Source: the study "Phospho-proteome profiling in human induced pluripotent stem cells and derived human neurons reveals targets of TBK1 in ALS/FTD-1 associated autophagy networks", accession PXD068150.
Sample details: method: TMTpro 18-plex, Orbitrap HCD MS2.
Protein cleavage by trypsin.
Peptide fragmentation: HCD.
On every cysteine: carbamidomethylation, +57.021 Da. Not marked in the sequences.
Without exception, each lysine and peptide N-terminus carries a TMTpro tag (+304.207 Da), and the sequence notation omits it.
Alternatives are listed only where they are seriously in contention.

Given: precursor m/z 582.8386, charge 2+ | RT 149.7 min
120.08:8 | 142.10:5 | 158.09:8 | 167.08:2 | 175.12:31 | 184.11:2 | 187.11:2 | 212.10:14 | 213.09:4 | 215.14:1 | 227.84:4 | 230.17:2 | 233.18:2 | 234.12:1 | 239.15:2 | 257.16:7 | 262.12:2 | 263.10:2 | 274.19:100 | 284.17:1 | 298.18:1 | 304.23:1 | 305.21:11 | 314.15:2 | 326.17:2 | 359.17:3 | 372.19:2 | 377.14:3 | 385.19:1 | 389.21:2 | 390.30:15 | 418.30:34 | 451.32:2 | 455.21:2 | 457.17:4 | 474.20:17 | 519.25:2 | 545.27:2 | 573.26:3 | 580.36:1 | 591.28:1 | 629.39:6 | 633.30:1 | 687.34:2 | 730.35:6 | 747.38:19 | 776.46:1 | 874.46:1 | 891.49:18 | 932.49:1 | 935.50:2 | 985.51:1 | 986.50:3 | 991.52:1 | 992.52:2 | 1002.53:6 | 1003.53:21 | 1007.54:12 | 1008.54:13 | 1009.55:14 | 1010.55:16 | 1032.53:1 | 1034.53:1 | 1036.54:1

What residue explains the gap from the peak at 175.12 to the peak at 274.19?
Gap of 99.07 observed, consistent with residue mass 99.07 for valine (V).

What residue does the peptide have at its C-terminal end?
The residue is arginine (R).

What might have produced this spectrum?
IPNFDVR
ID confidence: firm, 99%

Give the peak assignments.
175.12 = y1 +R; 274.19 = y2 +V; 389.21 = y3 +D; 747.38 = y6 +PNF; 418.30 = b1 +I; 629.39 = b3 +PN; 776.46 = b4 +F; 891.49 = b5 +D; 158.09 = y1-NH3; 257.16 = y2-NH3; 372.19 = y3-NH3; 519.25 = y4-NH3; 633.30 = y5-NH3; 730.35 = y6-NH3; 874.46 = b5-NH3; 390.30 = a1; 184.11 = int. PN-CO; 212.10 = int. PN; 234.12 = int. NF-CO; 262.12 = int. NF; 263.10 = int. FD; 359.17 = int. PNF; 377.14 = int. NFD; 474.20 = int. PNFD; 573.26 = int. PNFDV; 120.08 = imm. F; 305.21 = cleaved tag

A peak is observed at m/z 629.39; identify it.
m/z 629.39 represents b3, namely the first 3 residues (IPN), charge 1+.